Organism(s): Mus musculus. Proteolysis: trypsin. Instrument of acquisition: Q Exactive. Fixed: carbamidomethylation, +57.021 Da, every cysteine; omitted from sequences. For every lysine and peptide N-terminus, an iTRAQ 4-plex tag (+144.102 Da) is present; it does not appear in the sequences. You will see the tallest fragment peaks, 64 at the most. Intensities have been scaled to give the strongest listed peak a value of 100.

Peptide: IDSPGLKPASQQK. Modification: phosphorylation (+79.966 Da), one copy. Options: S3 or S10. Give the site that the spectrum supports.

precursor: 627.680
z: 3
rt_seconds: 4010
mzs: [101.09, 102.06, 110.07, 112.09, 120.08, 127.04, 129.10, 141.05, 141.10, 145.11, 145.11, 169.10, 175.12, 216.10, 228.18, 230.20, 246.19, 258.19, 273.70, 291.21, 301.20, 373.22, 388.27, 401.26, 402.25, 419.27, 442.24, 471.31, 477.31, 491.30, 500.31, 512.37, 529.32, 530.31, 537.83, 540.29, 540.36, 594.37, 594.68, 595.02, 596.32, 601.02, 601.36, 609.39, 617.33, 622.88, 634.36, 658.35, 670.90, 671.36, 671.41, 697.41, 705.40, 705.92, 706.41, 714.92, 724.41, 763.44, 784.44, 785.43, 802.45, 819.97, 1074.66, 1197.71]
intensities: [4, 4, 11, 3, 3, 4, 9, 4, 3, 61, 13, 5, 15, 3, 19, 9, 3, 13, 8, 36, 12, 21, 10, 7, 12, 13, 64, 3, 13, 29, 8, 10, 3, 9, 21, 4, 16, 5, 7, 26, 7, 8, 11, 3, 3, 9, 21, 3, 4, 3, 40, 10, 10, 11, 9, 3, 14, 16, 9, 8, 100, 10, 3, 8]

Agreement with y7^2 at 537.83, y10^2 at 671.41 and y6 at 802.45 is found for S3 but not for S10. S3 carries the modification: IDS[+79.9663]PGLKPASQQK.

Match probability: 99%
Fragment matches: 141.10 PA-28 internal, 145.11 tag ion, 169.10 PA internal, 216.10 SQ internal, 230.20 a1, 258.19 b1, 291.21 y1, 373.22 b2, 401.26 y2-18, 402.25 y2-17, 419.27 y2, 442.24 b3-98, 491.30 b7-98^2, 529.32 y7-17^2, 530.31 y3-17, 537.83 y7^2, 540.29 b7^2, 540.36 PGLK internal, 594.37 y8^2, 595.02 precursor-98^3, 596.32 b5-98, 617.33 y4-17, 622.88 y9^2, 634.36 y4, 671.41 y10^2, 705.40 y5, 705.92 y11-98^2, 763.44 y12-98^2, 784.44 y6-18, 785.43 y6-17, 802.45 y6, 1074.66 y7